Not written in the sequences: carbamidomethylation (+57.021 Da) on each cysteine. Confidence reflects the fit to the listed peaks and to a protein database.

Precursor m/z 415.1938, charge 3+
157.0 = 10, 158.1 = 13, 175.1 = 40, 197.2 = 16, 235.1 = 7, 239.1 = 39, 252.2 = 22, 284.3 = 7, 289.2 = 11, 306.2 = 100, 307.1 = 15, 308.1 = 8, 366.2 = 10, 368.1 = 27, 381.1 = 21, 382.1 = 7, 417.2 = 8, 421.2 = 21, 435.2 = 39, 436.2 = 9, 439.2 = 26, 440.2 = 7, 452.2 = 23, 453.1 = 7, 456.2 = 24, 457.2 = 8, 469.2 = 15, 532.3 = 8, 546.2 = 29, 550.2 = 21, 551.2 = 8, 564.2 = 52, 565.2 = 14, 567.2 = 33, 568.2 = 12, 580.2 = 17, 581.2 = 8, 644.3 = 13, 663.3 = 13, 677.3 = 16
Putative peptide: THEAQIQ[Deamidated]EMR, probability 0.90
Modifications: deamidation on Q7
Formula: C50H82N16O19S
Calculated mass: 1242.5663 Da
Cleavages seen: 8 of 9
Protein's organism: Homo sapiens
Measured neutral mass: 1242.560 Da
Peak identities: 158.1 is y1-NH3+, 175.1 is y1+, 239.1 is b2+, 284.3 is b5++, 306.2 is y2+, 368.1 is b3+, 417.2 is y3-H2O+, 421.2 is b4-H2O+, 435.2 is y3+, 436.2 is y3+ 13C, 439.2 is b4+, 440.2 is b4+ 13C, 546.2 is y4-H2O+, 564.2 is y4+, 565.2 is y4+ 13C, 567.2 is b5+, 568.2 is b5+ 13C, 677.3 is y5+

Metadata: The sample under study is from Homo sapiens. Recorded for this sample: strain: iPSC-derived neural progenitor line GM8330-8; material: nuclear fraction; treatment: CHD8 immunoprecipitation (antibody NB100-60417, N-terminal); extract: co-immunoprecipitate, in-gel trypsin digest. Protease for the digest: trypsin. Instrument used: Orbitrap Fusion. Fragmentation used: HCD. Low-resolution MS/MS; allow 0.5 m/z on fragment masses.